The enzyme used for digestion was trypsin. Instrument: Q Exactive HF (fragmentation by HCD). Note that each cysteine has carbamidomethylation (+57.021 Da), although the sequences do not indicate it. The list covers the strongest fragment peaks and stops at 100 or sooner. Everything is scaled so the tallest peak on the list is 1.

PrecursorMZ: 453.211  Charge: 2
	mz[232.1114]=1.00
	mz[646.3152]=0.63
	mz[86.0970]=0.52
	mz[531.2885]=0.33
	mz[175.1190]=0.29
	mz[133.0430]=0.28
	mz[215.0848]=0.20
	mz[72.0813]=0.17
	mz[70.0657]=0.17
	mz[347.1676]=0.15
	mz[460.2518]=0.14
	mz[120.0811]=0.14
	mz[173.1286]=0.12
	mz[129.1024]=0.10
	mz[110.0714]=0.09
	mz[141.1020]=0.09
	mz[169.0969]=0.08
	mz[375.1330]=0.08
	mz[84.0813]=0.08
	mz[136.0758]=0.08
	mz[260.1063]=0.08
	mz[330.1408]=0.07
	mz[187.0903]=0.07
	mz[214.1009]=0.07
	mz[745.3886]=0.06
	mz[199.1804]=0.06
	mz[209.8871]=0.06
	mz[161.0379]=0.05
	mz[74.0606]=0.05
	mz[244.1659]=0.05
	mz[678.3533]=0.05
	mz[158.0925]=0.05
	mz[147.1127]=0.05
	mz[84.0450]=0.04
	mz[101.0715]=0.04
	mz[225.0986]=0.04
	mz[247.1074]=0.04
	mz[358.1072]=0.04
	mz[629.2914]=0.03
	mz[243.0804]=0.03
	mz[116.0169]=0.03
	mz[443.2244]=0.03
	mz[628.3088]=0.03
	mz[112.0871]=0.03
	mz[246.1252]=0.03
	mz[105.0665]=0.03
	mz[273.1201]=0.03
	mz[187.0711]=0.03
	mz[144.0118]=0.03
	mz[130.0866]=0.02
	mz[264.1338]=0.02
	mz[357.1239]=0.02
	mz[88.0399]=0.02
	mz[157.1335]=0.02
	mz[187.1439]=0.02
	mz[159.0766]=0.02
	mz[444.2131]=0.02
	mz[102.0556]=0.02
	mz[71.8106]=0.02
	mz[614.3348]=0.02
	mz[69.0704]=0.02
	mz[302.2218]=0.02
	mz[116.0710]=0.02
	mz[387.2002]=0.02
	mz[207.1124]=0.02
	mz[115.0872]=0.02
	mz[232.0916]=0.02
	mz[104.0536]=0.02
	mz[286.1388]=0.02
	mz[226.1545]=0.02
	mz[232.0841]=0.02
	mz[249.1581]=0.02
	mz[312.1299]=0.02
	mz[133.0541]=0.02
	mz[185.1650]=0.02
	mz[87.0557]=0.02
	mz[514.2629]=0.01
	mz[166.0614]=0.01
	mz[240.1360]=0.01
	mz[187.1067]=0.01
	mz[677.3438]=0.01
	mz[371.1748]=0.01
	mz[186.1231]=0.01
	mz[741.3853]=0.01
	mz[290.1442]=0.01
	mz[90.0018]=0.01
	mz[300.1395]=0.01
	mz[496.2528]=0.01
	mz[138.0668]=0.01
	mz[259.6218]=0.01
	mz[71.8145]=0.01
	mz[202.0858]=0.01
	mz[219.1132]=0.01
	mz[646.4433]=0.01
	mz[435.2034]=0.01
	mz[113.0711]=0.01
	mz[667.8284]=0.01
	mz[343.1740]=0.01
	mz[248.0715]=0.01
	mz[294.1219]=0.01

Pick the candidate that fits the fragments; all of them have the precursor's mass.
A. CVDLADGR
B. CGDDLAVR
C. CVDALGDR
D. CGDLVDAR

Answer: C

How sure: 0.99
Interpreted peaks: 175.12 is y1, 290.14 is y2, 347.17 is y3, 460.25 is y4, 531.29 is y5, 646.32 is y6, 745.39 is y7, 260.11 is b2, 375.13 is b3, 158.09 is y1-NH3, 273.12 is y2-NH3, 330.14 is y3-NH3, 443.22 is y4-NH3, 514.26 is y5-NH3, 628.31 is y6-H2O, 629.29 is y6-NH3, 357.12 is b3-H2O, 133.04 is a1, 232.11 is a2, 159.08 is int. DA-CO, 187.07 is int. DA, 286.14 is int. VDA, 72.08 is imm V, 86.10 is imm L/I, 88.04 is imm D, 112.09 is imm R-NH3